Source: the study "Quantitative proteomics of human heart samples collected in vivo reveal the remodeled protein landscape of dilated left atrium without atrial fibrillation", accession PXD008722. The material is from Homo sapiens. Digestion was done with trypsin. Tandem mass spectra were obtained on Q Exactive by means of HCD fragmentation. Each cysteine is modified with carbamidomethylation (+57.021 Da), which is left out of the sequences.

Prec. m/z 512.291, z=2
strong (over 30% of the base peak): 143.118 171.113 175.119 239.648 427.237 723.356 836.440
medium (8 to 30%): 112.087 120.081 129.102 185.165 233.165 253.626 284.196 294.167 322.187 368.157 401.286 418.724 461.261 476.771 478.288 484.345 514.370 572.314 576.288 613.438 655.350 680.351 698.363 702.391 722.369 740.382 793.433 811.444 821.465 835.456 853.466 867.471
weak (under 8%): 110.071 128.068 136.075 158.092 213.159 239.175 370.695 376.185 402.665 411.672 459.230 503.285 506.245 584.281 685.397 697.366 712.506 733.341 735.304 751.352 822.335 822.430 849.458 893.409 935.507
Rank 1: AVIFDRFR, probability 0.99
Elemental formula: C48H74N14O11
Theoretical neutral mass: 1022.5661 Da
Protein match: Prohibitin 1 (PHB1, P35232)
Location: 36-43
Neutral mass: 1022.567 Da
Peak annotations: 112.087 -> imm(R-NH3); 120.081 -> imm(F); 143.118 -> a(2); 158.092 -> y(1)-NH3; 171.113 -> b(2); 175.119 -> y(1); 185.165 -> internal-VI-CO; 213.159 -> internal-VI; 284.196 -> b(3); 322.187 -> y(2); 370.695 -> y(5)²⁺; 376.185 -> internal-IFD; 418.724 -> y(6)-NH3²⁺; 427.237 -> y(6)²⁺; 461.261 -> y(3)-NH3; 476.771 -> y(7)²⁺; 478.288 -> y(3); 503.285 -> parent-H2O²⁺; 576.288 -> y(4)-NH3; 702.391 -> b(6); 722.369 -> y(5)-H2O; 723.356 -> y(5)-NH3; 740.382 -> y(5); 821.465 -> a(7); 835.456 -> y(6)-H2O; 836.440 -> y(6)-NH3; 849.458 -> b(7); 853.466 -> y(6); 935.507 -> y(7)-NH3